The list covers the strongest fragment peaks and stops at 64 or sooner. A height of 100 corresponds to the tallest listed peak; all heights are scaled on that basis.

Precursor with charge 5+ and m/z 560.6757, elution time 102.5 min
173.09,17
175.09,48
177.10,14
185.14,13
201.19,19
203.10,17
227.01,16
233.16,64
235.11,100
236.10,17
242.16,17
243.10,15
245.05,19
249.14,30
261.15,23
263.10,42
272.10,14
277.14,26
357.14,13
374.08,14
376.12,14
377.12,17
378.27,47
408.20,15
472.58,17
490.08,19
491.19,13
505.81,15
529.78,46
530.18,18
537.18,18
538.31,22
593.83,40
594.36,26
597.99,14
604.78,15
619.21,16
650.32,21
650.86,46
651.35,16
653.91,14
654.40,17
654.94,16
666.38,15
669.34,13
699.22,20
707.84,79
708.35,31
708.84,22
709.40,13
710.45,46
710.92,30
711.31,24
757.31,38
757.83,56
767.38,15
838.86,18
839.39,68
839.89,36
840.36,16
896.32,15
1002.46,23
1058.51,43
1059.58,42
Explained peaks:
* 173.09 = a_2
* 175.09 = y_1
* 201.19 = b_2
* 357.14 = b_4-H2O
* 472.58 = y_12^3
* 490.08 = b_5
* 529.78 = y_9^2
* 537.18 = y_4
* 593.83 = y_10^2
* 619.21 = b_6
* 650.32 = y_11^2
* 666.38 = y_5
* 707.84 = y_12^2
* 757.83 = y_13^2
* 839.39 = y_14^2
* 896.32 = y_23^3
* 1058.51 = y_9
Rank 1: LSSSDEEDFLYVDIKGPTHEFSKR
Probability: 0.99
Modified residues: none | Molecular formula: C124H187N31O43 | Theoretical neutral mass: 2798.3399 Da | Precursor error: +0.8 ppm | Intensity explained: 32% | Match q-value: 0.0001 | Taxon: Mus musculus | Measured neutral mass: 2798.342 Da | Order taken from the database: S3-D5, E7-L10, G16-H19, F21-K23

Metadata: The sample was prepared from Mus musculus. The protein sample was treated with trypsin for digestion. Fragment masses are of low resolution, good to about 0.5 m/z.